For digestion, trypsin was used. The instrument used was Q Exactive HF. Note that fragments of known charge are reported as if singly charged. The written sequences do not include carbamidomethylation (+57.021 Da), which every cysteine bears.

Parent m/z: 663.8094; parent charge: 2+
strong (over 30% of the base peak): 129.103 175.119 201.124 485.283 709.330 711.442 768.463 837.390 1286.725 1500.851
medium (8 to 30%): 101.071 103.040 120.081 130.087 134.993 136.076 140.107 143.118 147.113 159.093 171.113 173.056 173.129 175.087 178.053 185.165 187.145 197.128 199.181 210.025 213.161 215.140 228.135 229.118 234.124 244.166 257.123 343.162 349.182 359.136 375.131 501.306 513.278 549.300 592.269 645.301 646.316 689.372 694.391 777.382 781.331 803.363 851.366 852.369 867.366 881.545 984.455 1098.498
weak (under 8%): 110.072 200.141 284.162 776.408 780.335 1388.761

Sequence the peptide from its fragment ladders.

The precursor at m/z 663.8094 with charge 2+ has a neutral mass of 1325.604 Da.

With water plus a proton (19.018) as the starting point, the y ladder from the C-terminus reads:
y1 175.119: +156.101 = R
y3 349.182: +174.063 = maybe S + S
y5 549.300: +200.118 = a gap consistent with L/I + S, or T + V
y6 709.330: +160.030 = C(+57.02)
y7 837.390: +128.060 = Q
y8 984.455: +147.065 = F
y9 1098.498: +114.043 = N
Subtract the last y ion from the whole peptide (MH+): 228.11 = a gap consistent with D + L/I, or E + V

b ions: N-terminus first, starting mass one proton (1.007):
b2 229.118: +228.111 = a gap consistent with D + L/I, or E + V, or M + P
b3 343.162: +114.044 = N

Reading, N- to C-terminus: (228.111 Da)NFQC(200.118 Da)(174.063 Da)R (unresolved stretches are given as masses).

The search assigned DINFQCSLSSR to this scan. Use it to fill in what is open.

228.111 = DI (calculated 228.111)
200.118 = SL (calculated 200.116)
174.063 = SS (calculated 174.064)
Calculated mass 1325.603 Da; observed 1325.604 Da.

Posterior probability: 0.99
Annotated peaks: 175.119 = y(1)+ | 349.182 = y(3)+ | 549.300 = y(5)+ | 709.330 = y(6)+ | 837.390 = y(7)+ | 984.455 = y(8)+ | 1098.498 = y(9)+ | 229.118 = b(2)+ | 343.162 = b(3)+ | 201.124 = a(2)+ | 101.071 = imm Q | 120.081 = imm F